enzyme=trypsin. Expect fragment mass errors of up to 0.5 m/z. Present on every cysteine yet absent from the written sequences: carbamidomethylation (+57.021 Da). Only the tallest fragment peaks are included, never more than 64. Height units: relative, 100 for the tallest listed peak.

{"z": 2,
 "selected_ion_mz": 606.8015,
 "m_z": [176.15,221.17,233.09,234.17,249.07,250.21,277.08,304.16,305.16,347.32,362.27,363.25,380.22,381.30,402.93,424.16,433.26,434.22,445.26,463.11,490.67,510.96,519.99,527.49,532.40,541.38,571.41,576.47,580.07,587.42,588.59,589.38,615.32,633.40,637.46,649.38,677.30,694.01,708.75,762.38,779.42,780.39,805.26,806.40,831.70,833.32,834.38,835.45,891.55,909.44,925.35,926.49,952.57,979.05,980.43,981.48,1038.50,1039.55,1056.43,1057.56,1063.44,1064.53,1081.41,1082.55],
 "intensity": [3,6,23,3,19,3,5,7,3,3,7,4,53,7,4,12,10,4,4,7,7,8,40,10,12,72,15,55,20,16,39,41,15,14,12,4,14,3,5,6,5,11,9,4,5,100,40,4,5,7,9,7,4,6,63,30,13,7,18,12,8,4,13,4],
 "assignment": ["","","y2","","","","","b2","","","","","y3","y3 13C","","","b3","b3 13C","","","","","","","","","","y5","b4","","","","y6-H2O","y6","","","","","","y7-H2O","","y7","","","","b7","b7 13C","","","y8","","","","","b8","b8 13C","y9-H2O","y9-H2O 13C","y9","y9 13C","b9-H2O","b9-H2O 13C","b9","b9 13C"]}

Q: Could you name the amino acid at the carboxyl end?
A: Leucine or isoleucine, written L/I.

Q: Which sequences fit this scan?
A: (+43.01)-IFEM(+15.99)GPVFTL
Match confidence: 0.90

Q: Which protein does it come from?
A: Cytochrome c oxidase subunit 2 (MT-CO2, P00403, Homo sapiens), residues 218 to 227.

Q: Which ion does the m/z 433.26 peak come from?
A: That peak, m/z 433.26, is b3: the first 3 residues (IFE), charge 1+.

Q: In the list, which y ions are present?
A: y2, y3, y5, y6, y7, y8 and y9.

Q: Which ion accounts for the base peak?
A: At m/z 833.32: b7, corresponding to the first 7 residues (IFEMGPV), charge 1+.